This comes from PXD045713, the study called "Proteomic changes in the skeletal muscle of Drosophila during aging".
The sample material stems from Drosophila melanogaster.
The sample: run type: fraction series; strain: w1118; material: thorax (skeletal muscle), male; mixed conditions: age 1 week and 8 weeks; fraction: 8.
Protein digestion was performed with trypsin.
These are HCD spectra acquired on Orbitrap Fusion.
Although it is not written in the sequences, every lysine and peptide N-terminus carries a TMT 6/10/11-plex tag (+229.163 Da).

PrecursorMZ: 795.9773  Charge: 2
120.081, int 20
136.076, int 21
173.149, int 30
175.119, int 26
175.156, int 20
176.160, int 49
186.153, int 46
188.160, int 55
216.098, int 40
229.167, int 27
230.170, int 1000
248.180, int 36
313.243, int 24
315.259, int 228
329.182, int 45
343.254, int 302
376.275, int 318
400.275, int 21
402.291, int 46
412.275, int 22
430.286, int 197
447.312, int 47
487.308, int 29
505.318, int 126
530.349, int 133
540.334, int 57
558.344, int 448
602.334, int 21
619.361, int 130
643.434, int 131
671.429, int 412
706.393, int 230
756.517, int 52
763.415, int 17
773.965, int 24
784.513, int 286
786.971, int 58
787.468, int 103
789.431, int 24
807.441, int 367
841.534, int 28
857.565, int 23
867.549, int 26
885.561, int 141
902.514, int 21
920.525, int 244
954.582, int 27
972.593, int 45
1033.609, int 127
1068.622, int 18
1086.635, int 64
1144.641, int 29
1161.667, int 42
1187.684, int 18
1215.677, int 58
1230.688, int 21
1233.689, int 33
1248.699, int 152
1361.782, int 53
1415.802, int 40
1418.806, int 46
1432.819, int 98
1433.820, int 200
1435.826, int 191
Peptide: LSQLLTSNEK 0.99
Formula: C64[13C]8H125N15[15N]2O22
Precursor mass error: +0.4 ppm
Share of listed intensity explained: 84%
Backbone bonds with an ion: 9 of 9
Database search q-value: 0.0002
Protein match: Kinesin light chain (Klc, P46824)
Residues: 479-488
Residues whose order the peaks leave open: none
What each peak is: 230.170 [intact tag], 558.344 [b3+], 671.429 [b4+], 807.441 [y5+], 376.275 [y1+], 343.254 [b1+], 784.513 [b5+], 920.525 [y6+], 706.393 [y4+], 315.259 [a1+], 430.286 [b2+], 1248.699 [y9+], 885.561 [b6+], 530.349 [a3+], 643.434 [a4+], 619.361 [y3+], 1033.609 [y7+], 505.318 [y2+], 787.468 [prec-NH3++], 1086.635 [b8+], 1215.677 [b9+], 786.971 [prec-H2O++], 540.334 [b3-H2O+], 756.517 [a5+], 402.291 [a2+], 972.593 [b7+], 329.182 [internal SQL], 1161.667 [y8+], 216.098 [internal SQ], 487.308 [y2-H2O+], 1144.641 [y8-NH3+], 954.582 [b7-H2O+], 867.549 [b6-H2O+], 789.431 [y5-H2O+], 857.565 [a6+], 412.275 [b2-H2O+], 1230.688 [y9-H2O+], 902.514 [y6-H2O+], 602.334 [y3-NH3+], 1187.684 [a9+], 1068.622 [b8-H2O+]